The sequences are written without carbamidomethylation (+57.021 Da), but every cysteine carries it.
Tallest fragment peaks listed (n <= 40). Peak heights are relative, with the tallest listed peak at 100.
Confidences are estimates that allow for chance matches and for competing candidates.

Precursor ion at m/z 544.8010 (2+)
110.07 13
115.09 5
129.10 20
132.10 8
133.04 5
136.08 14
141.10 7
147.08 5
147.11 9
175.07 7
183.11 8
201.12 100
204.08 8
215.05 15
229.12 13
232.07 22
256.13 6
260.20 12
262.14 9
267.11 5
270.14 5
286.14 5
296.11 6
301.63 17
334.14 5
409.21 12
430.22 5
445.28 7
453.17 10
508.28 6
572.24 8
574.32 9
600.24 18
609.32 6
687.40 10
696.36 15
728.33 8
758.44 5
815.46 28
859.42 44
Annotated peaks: {"y1 +K": 147.11, "y2 +L": 260.20, "y4 +GQ": 445.28, "y5 +E": 574.32, "y6 +L": 687.40, "y7 +A": 758.44, "y8 +G": 815.46, "b2 +SS": 175.07, "y1-18": 129.10, "b3-18": 256.13, "a2": 147.08}
Top candidate: SSVGALEGQLK [confident, 99%]
Modifications: none | Chemical formula: C46H81N13O17 | Precursor error: +0.1 ppm | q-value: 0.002 | Measured neutral mass: 1087.587 Da | Specificity: one end was not made by the enzyme | Residues whose order the peaks leave open: G8-Q9

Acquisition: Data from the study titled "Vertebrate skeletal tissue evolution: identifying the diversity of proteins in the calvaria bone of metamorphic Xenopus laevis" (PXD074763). Species: Xenopus laevis. Stage NF60 calvaria cleaned with collagenase/trypsin and dried, chondroitinase-treated, then extracted sequentially with 4 M guanidine (E1) and 0.5 M EDTA (E2). SP3 cleanup and trypsin digestion, reversed-phase nanoLC on UltiMate 3000 with Q Exactive HF-X, HCD. Experimental condition: material: calvaria bone (frontoparietal); time: stage NF60 (metamorphic tadpole). The protease used was trypsin. These are HCD spectra acquired on Q Exactive HF-X.